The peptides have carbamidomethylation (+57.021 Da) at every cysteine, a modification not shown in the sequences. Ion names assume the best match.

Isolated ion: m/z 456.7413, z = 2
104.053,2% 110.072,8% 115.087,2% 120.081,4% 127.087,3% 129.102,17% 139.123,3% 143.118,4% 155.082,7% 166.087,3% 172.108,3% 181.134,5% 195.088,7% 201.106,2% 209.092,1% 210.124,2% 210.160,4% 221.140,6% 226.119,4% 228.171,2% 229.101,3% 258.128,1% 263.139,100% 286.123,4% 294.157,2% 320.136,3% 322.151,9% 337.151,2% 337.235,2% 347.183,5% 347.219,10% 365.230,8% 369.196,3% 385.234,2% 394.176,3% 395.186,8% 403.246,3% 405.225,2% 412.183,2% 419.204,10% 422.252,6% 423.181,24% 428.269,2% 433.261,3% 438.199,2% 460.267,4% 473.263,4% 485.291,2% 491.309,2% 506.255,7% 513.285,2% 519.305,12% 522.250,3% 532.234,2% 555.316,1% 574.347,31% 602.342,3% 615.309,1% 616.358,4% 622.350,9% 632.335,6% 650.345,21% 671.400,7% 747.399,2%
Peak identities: 166.087 [y1] | 263.139 [y2] | 394.176 [y3] | 228.171 [b2] | 365.230 [b3] | 422.252 [b4] | 519.305 [b5] | 650.345 [b6] | 747.399 [b7] | 210.160 [b2-H2O] | 347.219 [b3-H2O] | 405.225 [b4-NH3] | 632.335 [b6-H2O] | 337.235 [a3] | 491.309 [a5] | 622.350 [a6] | 127.087 [internal GP-CO] | 155.082 [internal GP] | 195.088 [internal HG] | 201.106 [internal PM-CO] | 229.101 [internal PM] | 286.123 [internal GPM] | 294.157 [internal VHG] | 423.181 [internal HGPM] | 104.053 [immonium M] | 110.072 [immonium H] | 120.081 [immonium F]
Putative IDs:
#1 KVHGPMPF 99%
Modifications: none
Chemical formula: C43H65N11O9S
Mass error: -0.8 ppm
Cleavages seen: 6 of 7
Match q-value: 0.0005
Protein match: Peptidase M24 domain-containing protein (CELE_W08E12.7, Q9N5B3)
Protein positions: 282-289
Precursor neutral mass: 911.468 Da

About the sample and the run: The sample was taken from Caenorhabditis elegans. Conditions of this sample: strain: syp-4::ha(ie29); gfp::cosa-1(meIs8); genotype: HA-tagged SYP-4, GFP-tagged COSA-1; material: meiotic nuclei from germline; time: young adult (48 hours after L1); medium: peptone-enriched nematode growth medium with E. coli OP50; treatment: bait: anti-HA antibody (SYP-4::HA); extract: anti-HA immunoprecipitation, in-gel digestion. Digestion of the proteins employed chymotrypsin.